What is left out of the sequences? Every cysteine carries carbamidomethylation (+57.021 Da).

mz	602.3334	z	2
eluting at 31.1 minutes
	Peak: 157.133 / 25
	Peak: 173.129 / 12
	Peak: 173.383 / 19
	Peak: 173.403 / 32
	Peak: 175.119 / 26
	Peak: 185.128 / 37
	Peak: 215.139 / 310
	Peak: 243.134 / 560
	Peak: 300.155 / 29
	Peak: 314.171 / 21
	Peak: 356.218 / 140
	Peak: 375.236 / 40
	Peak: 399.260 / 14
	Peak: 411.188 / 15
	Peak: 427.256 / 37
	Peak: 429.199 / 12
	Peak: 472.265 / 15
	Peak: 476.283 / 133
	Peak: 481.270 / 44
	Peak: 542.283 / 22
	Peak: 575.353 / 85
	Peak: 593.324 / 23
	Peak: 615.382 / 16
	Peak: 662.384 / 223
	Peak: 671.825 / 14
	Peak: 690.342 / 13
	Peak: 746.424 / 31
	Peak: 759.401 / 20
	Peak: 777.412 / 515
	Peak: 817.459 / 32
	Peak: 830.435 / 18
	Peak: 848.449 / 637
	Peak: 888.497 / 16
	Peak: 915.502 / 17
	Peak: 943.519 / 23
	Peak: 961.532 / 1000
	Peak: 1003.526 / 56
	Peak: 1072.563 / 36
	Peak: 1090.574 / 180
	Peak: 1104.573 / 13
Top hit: IELADSVTSLR
Est. probability: 0.99
Chemical formula: C51H90N14O19; Calculated monoisotopic mass: 1202.6507 Da; Backbone bonds with an ion: 9 of 10; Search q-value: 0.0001; Protein: Depupylase (dop, A0A0D8FXJ8); Protein's organism: Ferrimicrobium acidiphilum; Measured neutral mass: 1202.652 Da; Order taken from the database: S9-L10
Peaks accounted for: 961.532 (y9); 848.449 (y8); 243.134 (b2); 777.412 (y7); 215.139 (a2); 662.384 (y6); 1090.574 (y10); 356.218 (b3); 476.283 (y4); 575.353 (y5); 481.270 (y9²⁺); 375.236 (y3); 185.128 (internal-LA); 427.256 (b4); 1072.563 (y10-H2O); 300.155 (internal-LAD); 175.119 (y1); 157.133 (internal-LA-CO); 943.519 (y9-H2O); 593.324 (precursor-H2O²⁺); 542.283 (b5); 314.171 (internal-ELA); 759.401 (y7-H2O); 830.435 (y8-H2O); 472.265 (y9-H2O²⁺); 399.260 (a4); 429.199 (internal-ELAD)

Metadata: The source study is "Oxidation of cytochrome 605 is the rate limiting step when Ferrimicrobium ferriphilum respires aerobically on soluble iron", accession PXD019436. Organism: Ferrimicrobium acidiphilum DSM 19497. The sample: run type: fraction series; strain: DSM 19497; material: cells; fraction: basic reverse phase fraction 08. The protein sample was treated with trypsin for digestion. The mass spectrometer used was Orbitrap Fusion, with HCD as the fragmentation method.